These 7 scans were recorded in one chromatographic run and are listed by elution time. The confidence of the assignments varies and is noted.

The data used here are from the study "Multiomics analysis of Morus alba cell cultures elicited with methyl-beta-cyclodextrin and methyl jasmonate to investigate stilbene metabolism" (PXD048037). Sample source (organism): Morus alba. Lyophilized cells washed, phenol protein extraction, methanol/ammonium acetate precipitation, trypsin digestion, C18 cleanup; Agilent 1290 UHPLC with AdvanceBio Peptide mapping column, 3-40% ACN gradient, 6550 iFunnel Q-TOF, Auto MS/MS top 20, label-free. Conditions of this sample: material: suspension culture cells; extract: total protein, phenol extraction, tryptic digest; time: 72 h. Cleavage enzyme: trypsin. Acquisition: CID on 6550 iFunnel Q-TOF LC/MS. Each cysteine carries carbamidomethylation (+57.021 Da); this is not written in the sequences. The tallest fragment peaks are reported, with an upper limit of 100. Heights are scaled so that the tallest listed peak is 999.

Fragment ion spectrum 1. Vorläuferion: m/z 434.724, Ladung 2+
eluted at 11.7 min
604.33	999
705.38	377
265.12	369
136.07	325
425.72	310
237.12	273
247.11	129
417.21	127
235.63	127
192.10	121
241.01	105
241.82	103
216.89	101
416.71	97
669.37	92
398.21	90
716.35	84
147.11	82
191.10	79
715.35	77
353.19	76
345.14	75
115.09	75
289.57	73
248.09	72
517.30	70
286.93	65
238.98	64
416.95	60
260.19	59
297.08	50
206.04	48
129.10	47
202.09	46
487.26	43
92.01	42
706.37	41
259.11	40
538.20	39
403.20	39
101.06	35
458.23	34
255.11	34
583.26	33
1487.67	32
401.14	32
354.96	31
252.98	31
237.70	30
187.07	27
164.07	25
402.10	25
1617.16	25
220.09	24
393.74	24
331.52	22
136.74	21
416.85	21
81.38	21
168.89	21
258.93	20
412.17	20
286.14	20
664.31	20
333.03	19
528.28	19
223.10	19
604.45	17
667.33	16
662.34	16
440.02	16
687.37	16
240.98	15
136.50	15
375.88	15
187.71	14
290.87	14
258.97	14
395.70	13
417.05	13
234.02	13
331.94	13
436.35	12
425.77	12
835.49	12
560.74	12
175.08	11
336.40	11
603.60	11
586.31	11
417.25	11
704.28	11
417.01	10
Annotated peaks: 129.10 y1-H2O, 136.07 imm(Y), 187.07 internal-GE, 237.12 a2, 247.11 b2-H2O, 265.12 b2, 345.14 internal-SGEA, 353.19 y7 2+, 425.72 precursor-H2O 2+, 517.30 y5, 604.33 y6, 687.37 y7-H2O, 705.38 y7
Putative IDs:
1. YTSGEAIK | fair

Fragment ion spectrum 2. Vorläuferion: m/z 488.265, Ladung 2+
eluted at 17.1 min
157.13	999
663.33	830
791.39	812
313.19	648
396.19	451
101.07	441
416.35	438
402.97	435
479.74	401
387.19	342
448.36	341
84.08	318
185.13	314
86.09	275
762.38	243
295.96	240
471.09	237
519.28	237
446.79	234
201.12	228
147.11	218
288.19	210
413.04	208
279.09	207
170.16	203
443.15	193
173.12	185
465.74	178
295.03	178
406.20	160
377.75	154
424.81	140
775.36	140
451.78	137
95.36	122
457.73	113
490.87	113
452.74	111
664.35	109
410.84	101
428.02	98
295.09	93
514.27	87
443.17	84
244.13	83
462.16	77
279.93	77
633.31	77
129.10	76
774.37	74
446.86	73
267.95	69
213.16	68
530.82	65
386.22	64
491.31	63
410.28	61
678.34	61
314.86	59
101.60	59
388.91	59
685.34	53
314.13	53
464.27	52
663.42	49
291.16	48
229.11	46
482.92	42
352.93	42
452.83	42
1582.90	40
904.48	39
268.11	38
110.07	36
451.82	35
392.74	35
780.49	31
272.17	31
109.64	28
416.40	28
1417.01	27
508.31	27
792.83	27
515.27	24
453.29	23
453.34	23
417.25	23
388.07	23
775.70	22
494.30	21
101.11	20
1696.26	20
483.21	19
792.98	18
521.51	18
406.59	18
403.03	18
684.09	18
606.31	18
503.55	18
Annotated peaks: 84.08 imm(K-NH3), 86.09 imm(L/I), 101.07 imm(Q), 129.10 y1-H2O, 147.11 y1, 157.13 a2, 185.13 b2, 291.16 y3, 313.19 b3, 387.19 y8-H2O 2+, 396.19 y8 2+, 406.20 y4, 452.74 y9 2+, 479.74 precursor-NH3 2+, 519.28 y5, 606.31 y6, 663.33 y7, 685.34 b7, 774.37 y8-NH3, 791.39 y8, 904.48 y9
Putative IDs:
1. ALQGSLDSGK | good
From protein: L-ascorbate oxidase-like protein (L484_013221, W9SSL4)

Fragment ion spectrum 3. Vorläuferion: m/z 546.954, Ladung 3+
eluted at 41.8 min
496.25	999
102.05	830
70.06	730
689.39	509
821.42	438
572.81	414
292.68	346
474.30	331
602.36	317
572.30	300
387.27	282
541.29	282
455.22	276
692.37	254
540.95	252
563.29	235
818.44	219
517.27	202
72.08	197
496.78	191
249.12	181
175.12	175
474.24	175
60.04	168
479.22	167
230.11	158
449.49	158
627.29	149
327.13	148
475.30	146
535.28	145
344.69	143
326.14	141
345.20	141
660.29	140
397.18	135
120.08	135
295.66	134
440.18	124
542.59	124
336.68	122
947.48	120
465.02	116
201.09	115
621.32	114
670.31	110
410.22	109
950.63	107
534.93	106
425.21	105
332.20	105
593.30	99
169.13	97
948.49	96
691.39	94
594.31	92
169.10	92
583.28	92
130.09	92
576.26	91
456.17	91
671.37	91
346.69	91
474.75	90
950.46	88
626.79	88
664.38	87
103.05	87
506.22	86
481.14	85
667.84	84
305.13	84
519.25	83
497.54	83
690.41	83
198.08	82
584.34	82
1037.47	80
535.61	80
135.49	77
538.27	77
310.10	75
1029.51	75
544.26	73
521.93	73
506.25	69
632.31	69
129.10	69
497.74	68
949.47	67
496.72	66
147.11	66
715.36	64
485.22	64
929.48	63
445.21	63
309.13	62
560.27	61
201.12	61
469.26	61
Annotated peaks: 60.04 imm(S), 70.06 imm(P), 72.08 imm(V), 169.10 b2, 175.12 y1, 292.68 y5-H2O 2+, 345.20 y6 2+, 387.27 y3, 397.18 b4, 425.21 internal-PNNV, 455.22 internal-PVEE, 474.24 y8 2+, 474.30 y4, 479.22 b5-NH3, 496.25 b5, 540.95 precursor-H2O 3+, 563.29 y10-H2O 2+, 572.30 y10 2+, 572.81 y10 2+ iso1, 584.34 y5-H2O, 593.30 b6, 602.36 y5, 664.38 a7, 670.31 internal-PVEESQ, 671.37 y6-H2O, 689.39 y6, 692.37 b7, 818.44 y7, 821.42 b8, 929.48 y8-H2O, 947.48 y8, 950.46 b9, 1029.51 y9-NH3, 1037.47 b10
Putative IDs:
1. APNNVPVEESQSVIR | firm
From protein: Stilbene synthase 1 (STS1, A0A1B2LQS7)

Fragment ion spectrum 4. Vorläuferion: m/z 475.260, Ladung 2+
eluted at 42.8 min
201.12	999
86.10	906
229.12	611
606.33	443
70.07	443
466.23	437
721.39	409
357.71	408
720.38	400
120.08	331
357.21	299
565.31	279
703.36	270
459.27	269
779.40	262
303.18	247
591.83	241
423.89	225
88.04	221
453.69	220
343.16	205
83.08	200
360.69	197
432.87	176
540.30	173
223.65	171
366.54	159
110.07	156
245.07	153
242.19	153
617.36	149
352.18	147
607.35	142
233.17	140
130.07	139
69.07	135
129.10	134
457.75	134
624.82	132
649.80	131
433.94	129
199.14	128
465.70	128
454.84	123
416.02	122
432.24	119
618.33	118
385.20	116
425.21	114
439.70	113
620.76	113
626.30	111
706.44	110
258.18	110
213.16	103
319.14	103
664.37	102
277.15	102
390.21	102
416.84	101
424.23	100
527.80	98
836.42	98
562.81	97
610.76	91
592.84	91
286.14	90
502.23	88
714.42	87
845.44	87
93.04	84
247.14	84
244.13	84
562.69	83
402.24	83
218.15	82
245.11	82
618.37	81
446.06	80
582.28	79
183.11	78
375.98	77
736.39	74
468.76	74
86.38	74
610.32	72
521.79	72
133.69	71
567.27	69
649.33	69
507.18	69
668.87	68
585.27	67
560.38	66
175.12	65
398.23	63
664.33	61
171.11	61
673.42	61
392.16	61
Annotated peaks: 86.10 imm(L/I), 88.04 imm(D), 120.08 imm(F), 171.11 b2, 175.12 y1, 286.14 b3, 390.21 y7 2+, 466.23 y4, 565.31 y5, 610.32 b7-H2O, 664.37 y6, 779.40 y7, 836.42 y8
Putative IDs:
1. IGDVVSGFR | firm
From protein: UVR domain-containing protein (L484_010284, W9QY16)

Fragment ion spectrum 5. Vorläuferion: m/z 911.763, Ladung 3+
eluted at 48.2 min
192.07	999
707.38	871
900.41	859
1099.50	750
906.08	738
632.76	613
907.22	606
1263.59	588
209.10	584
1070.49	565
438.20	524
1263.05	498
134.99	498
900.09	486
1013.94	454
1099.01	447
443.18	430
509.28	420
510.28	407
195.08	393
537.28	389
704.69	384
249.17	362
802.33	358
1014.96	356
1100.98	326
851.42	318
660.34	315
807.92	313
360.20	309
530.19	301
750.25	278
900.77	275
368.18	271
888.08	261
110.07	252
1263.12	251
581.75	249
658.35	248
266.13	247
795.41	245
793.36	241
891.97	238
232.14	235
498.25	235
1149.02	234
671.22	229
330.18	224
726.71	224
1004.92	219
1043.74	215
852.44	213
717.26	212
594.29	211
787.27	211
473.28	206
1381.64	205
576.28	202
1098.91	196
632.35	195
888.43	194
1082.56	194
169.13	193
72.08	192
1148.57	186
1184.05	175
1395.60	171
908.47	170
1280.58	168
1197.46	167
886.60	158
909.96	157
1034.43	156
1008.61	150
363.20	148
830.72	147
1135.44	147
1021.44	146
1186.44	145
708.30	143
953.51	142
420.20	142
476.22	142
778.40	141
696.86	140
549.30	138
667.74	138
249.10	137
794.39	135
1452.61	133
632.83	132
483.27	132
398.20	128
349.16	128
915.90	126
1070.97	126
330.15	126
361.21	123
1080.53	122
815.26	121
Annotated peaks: 72.08 imm(V), 110.07 imm(H), 209.10 b2, 232.14 y2, 349.16 b4-H2O, 360.20 y4, 420.20 b5-H2O, 438.20 b5, 473.28 y5, 509.28 a6, 537.28 b6, 576.28 b7-H2O, 594.29 b7, 707.38 b8, 778.40 y8-NH3, 795.41 y8, 852.44 y9, 888.08 y27 3+, 906.08 precursor-NH3 3+, 1013.94 y20 2+, 1070.49 y21 2+, 1099.01 y22 2+, 1184.05 y24 2+, 1395.60 b14
Putative IDs:
1. AHGTAVGLPTEDDMGNSEVGHNALGAGR | good
From protein: 2,3-bisphosphoglycerate-independent phosphoglycerate mutase (L484_022764, W9SCE4)

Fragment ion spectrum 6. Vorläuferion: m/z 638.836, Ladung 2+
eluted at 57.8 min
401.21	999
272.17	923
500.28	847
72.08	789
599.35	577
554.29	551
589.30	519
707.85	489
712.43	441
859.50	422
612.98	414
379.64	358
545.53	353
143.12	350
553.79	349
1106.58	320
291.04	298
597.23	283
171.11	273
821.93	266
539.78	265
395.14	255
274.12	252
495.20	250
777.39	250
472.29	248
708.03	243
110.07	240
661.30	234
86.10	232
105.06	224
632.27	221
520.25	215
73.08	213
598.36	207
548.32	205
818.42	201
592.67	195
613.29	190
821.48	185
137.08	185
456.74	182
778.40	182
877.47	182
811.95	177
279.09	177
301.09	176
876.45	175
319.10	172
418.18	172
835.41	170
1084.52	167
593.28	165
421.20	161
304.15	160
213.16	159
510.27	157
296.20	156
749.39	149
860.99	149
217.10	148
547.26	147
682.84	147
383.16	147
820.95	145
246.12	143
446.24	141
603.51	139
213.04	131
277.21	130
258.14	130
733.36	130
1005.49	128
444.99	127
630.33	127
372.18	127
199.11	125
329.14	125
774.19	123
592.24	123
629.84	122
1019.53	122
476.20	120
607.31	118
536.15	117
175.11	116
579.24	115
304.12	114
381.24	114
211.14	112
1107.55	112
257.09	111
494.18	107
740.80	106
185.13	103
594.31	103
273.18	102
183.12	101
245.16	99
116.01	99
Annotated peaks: 72.08 imm(V), 86.10 imm(L/I), 143.12 a2, 171.11 b2, 258.14 b3, 272.17 y2, 401.21 y3, 418.18 b4, 500.28 y4, 510.27 y8 2+, 553.79 y9 2+, 589.30 y10 2+, 599.35 y5, 629.84 precursor-H2O 2+, 630.33 precursor-NH3 2+, 712.43 y6, 777.39 b7, 859.50 y7, 876.45 b8, 1005.49 b9, 1019.53 y8, 1084.52 b10-H2O, 1106.58 y9
Putative IDs:
1. VASCFLVVEPR | good
From protein: Ankyrin repeat domain-containing protein (L484_026610, W9SCJ5)

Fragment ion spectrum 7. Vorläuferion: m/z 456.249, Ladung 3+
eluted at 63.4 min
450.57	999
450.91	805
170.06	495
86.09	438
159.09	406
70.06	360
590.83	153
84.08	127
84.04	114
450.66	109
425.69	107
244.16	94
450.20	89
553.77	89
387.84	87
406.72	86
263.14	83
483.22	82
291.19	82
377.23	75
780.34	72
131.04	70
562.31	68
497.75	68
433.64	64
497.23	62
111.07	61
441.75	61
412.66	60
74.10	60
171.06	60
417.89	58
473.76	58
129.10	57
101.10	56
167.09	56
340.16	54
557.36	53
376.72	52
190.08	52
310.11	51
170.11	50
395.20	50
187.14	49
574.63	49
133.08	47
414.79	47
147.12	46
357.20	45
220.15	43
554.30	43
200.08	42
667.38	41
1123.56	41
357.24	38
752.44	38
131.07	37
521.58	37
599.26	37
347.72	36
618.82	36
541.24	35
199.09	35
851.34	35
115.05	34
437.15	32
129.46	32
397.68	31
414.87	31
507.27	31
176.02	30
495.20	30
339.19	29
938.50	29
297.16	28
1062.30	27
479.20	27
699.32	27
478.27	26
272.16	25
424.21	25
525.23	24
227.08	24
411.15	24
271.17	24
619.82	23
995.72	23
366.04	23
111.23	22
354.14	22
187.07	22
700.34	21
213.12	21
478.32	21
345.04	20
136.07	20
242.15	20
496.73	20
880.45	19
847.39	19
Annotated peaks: 70.06 imm(P), 84.04 imm(Q-NH3), 86.09 imm(L/I), 147.12 y1, 159.09 imm(W), 244.16 y2, 347.72 y6 2+, 357.24 y3, 395.20 internal-GHSI, 441.75 y8 2+, 450.57 precursor-NH3 3+, 496.73 b9-H2O 2+, 497.23 b9-NH3 2+, 553.77 b10-NH3 2+, 557.36 y5, 562.31 y10 2+, 590.83 y11 2+, 599.26 b5-NH3, 1123.56 b10
Putative IDs:
1. WGLQMGHSILPK | firm
From protein: Aldo-keto reductase family 4 member C10 (L484_016980, W9QG57)